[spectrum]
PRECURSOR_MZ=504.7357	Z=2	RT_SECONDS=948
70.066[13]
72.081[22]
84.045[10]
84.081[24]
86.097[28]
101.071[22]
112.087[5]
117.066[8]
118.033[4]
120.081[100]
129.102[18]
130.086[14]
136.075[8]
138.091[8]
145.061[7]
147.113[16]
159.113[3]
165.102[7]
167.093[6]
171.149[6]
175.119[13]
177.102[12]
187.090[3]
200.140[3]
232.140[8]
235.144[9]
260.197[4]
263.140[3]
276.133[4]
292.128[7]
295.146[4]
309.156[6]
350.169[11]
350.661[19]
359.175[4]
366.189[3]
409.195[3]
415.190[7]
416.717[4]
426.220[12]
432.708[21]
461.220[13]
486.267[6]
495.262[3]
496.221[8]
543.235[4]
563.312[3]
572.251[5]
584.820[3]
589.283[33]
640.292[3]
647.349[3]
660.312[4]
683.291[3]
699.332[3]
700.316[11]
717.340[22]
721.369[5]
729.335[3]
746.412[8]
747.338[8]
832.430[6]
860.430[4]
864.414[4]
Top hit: SGFQYH(cam)GR - high, 90%
Modified residues: carbamidomethylation on H6 | Monoisotopic mass: 1007.4573 Da | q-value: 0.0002 | Measured neutral mass: 1007.457 Da | Order not fixed by the main ion series: none
Peaks accounted for: 84.045: Imm-Q-17, 101.071: Imm-Q, 112.087: Imm-R-17, 117.066: a2, 120.081: Imm-F, 136.075: Imm-Y, 145.061: b2, 175.119: y1, 232.140: y2, 276.133: int. FQ, 292.128: b3, 295.146: y4^2, 350.661: y5-17^2, 359.175: y5^2, 409.195: y3-17, 426.220: y3, 432.708: y6^2, 461.220: y7^2, 496.221: p-17^2, 572.251: y4-17, 589.283: y4, 700.316: y5-17, 717.340: y5, 864.414: y6

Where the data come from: The sample: method: data-dependent acquisition. The peptides come from proteins digested with trypsin. Fragmentation type: HCD.